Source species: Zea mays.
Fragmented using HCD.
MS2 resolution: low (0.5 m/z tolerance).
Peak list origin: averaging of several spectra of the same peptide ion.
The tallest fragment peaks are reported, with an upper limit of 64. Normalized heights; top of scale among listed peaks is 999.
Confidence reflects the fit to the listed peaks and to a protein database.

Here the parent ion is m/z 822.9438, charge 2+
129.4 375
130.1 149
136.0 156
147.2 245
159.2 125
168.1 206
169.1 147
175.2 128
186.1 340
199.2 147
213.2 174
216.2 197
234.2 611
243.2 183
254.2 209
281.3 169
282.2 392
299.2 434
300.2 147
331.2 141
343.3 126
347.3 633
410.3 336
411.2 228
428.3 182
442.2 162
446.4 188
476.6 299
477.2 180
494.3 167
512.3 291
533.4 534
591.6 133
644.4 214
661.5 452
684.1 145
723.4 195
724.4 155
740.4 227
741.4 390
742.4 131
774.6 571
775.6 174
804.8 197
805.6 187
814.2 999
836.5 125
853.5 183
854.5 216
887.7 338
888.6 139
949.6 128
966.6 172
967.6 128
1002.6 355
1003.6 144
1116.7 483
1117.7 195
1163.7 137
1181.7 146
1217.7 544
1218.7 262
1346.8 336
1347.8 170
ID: QGLETNDLLQSVLSK
Estimated confidence: firm, 99%
Modified residues: none
Molecular formula: C70H121N19O26
Calculated monoisotopic mass: 1643.8730 Da
Order not fixed by the main ion series: Q1-G2
Marked peaks:
129.4 375 none
130.1 149 none
136.0 156 none
147.2 245 y1
159.2 125 none
168.1 206 b2-H2O
169.1 147 none
175.2 128 none
186.1 340 b2
199.2 147 none
213.2 174 none
216.2 197 y2-H2O
234.2 611 y2
243.2 183 none
254.2 209 none
281.3 169 b3-H2O
282.2 392 b3-NH3
299.2 434 b3
300.2 147 none
331.2 141 none
343.3 126 none
347.3 633 y3
410.3 336 b4-H2O
411.2 228 none
428.3 182 b4
442.2 162 none
446.4 188 y4
476.6 299 none
477.2 180 none
494.3 167 none
512.3 291 b5-NH3
533.4 534 y5
591.6 133 none
644.4 214 y6-NH3
661.5 452 y6
684.1 145 none
723.4 195 none
724.4 155 none
740.4 227 b7-H2O
741.4 390 b7-NH3
742.4 131 b7-NH3 13C
774.6 571 y7
775.6 174 y7 13C
804.8 197 none
805.6 187 none
814.2 999 p-H2O 2+
836.5 125 none
853.5 183 b8-H2O
854.5 216 b8-NH3
887.7 338 y8
888.6 139 y8 13C
949.6 128 none
966.6 172 b9-H2O
967.6 128 b9-H2O 13C
1002.6 355 y9
1003.6 144 y9 13C
1116.7 483 y10
1117.7 195 y10 13C
1163.7 137 none
1181.7 146 b11-H2O
1217.7 544 y11
1218.7 262 y11 13C
1346.8 336 y12
1347.8 170 y12 13C